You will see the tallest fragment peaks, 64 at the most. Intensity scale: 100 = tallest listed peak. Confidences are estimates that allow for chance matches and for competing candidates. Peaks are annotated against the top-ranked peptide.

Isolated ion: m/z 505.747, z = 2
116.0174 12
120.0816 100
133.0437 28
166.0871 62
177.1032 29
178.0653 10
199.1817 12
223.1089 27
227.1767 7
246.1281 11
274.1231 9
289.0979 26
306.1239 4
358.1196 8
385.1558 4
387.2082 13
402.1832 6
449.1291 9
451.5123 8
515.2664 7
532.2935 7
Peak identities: 120.08: imm F, 133.04: imm C(cam), 166.09: y1, 199.18: a2, 223.11: y2, 227.18: b2, 246.13: int LC[Carbamidomethyl]-CO, 274.12: int LC[Carbamidomethyl], 289.10: int C[Carbamidomethyl]Q, 387.21: b3, 402.18: int LC[Carbamidomethyl]Q, 449.13: int C[Carbamidomethyl]QC[Carbamidomethyl], 515.27: b4
Top candidate: LLC[Carbamidomethyl]QC[Carbamidomethyl]LGF
Certainty: 99%
Monoisotopic mass: 1009.4725 Da; Explained intensity: 79%; Bond coverage: 5 of 7; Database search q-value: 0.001; Protein match: Fibronectin (FN1, P02751); Residues: 2322-2329; Protein's organism: Homo sapiens; Precursor neutral mass: 1009.479 Da; Residues the ladder does not order: C5-L6

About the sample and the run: Organism of origin: Homo sapiens. Experimental condition: material: articular cartilage; extract: deep zone. Enzymatic digestion was performed using trypsin. Data acquired on Q Exactive.